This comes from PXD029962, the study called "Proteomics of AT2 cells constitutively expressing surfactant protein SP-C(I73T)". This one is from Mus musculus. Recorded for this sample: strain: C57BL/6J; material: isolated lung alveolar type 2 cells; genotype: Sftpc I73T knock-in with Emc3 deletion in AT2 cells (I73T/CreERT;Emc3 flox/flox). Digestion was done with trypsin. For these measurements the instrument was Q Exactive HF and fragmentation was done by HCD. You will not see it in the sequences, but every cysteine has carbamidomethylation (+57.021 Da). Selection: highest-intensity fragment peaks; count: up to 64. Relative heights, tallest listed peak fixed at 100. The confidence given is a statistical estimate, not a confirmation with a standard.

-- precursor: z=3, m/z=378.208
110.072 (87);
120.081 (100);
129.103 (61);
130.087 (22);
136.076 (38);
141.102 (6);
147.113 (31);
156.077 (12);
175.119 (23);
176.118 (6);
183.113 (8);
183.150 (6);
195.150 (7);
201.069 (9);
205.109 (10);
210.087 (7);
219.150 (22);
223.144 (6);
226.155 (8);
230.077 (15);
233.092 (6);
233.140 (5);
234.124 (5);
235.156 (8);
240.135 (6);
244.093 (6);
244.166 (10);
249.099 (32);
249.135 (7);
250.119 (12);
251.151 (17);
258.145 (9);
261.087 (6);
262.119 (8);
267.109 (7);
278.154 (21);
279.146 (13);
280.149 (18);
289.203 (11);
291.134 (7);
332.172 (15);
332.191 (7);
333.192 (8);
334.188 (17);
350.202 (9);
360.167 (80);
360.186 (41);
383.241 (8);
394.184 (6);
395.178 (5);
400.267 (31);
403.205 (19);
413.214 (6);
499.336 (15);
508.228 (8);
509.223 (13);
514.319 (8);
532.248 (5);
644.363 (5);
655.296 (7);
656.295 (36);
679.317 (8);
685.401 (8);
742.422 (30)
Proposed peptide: INYGGEVPKR
Assignment confidence: very likely, 90%
Chemical formula: C50H81N15O15 | Theoretical neutral mass: 1131.6037 Da | Share of listed intensity explained: 14% | Cleavages seen: 5 of 9 | Taxon: Mus musculus | Observed mass: 1131.602 Da | Order taken from the database: I1-Y3, G5-E6, P8-K9
Peak annotations: 175.119 (y1+), 400.267 (y3+), 499.336 (y4+), 685.401 (y6+), 742.422 (y7+), 383.241 (y3-NH3+), 136.076 (immonium Y)